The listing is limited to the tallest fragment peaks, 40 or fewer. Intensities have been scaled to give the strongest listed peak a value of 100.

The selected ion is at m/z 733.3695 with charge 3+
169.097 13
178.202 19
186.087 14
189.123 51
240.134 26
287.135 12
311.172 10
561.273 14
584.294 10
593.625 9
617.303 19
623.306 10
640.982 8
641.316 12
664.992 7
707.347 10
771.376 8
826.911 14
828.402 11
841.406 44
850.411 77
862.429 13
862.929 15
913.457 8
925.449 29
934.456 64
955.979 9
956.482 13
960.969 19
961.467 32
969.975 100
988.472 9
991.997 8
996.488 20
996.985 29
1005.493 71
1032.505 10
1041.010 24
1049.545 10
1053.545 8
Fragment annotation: {"189.12": "y2 +AV", "934.46": "y10", "956.48": "y19²⁺", "186.09": "b2 +AN", "287.14": "b3 +T", "925.45": "b9", "1053.55": "b10 +K", "584.29": "b11²⁺ +N", "771.38": "b14²⁺ +PNY", "850.41": "b16²⁺ +GT", "969.98": "b19²⁺ +PAA", "1005.49": "b20²⁺ +A", "1041.01": "b21²⁺ +A", "841.41": "b16-H2O²⁺", "960.97": "b19-H2O²⁺", "961.47": "b19-NH3²⁺", "996.49": "b20-H2O²⁺", "996.99": "b20-NH3²⁺", "1032.51": "b21-NH3²⁺", "169.10": "int PA", "240.13": "int PAA", "311.17": "int PAAA"}
Proposed peptide: ANTPGDRNVKNPNYGTPAAAAV - 99%
Mods: none; Formula: C93H148N30O32; Theoretical neutral mass: 2197.0876 Da; Precursor mass error: -0.4 ppm; Bond coverage: 11 of 21; Protein match: Uncharacterized protein (LOC112279800, A0A2K1L873); Protein positions: 147-168; Taxon: Physcomitrium patens; Precursor neutral mass: 2197.087 Da; Stretches of unproven order: A1-N2, P4-V9, N13-Y14, G15-T16, P17-A19

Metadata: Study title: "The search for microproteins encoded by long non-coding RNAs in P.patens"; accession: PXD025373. Sample species: Physcomitrium patens. Endogenous peptide extraction as described previously; LC-MS/MS on a Q Exactive HF. Experimental condition: material: gametophore; extract: endogenous peptides. The analysis was done without digesting the sample with a protease. MS instrument: Q Exactive HF | fragmentation: HCD.